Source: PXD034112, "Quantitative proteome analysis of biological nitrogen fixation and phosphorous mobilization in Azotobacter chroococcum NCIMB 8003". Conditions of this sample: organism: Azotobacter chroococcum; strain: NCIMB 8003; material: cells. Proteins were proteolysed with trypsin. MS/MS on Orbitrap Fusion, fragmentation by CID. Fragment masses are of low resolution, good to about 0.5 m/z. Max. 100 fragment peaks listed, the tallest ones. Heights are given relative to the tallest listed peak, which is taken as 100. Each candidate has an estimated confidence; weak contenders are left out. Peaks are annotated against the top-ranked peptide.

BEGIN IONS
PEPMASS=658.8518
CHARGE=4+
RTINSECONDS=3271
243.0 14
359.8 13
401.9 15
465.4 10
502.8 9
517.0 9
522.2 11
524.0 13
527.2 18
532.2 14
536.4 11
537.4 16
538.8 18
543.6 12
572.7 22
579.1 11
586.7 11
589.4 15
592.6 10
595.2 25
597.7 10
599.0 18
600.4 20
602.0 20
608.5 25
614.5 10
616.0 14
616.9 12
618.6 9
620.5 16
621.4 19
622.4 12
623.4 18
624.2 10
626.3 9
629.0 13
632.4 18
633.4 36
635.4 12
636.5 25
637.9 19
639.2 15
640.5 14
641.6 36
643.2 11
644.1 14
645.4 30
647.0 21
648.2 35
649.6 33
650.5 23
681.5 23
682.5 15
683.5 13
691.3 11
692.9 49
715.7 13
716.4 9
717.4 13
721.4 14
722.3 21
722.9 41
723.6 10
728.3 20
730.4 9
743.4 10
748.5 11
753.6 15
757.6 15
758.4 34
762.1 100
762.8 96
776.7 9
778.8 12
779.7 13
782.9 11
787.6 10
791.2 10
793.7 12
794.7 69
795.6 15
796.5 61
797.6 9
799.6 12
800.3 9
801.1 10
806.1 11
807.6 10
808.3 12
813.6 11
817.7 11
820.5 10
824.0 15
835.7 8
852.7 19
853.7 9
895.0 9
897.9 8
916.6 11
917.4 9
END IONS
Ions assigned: y5+ at 532.2, y7+ +NA at 717.4, y12++ at 608.5, y16++ at 852.7, y17++ +Q at 916.6, y21+++ or b21+++ at 758.4
First choice: VM[Oxidation]LQKGQQFILDAALDKNAGDANR
Assignment confidence: very high, 99%
PTMs: oxidation on M2
Elemental formula: C112H186N34O37S
Precursor error: +13.0 ppm
Cleavages seen: 5 of 23
Residues the ladder does not order: V1-Q7, F9-D12, A13-K17, N18-A19, G20-R24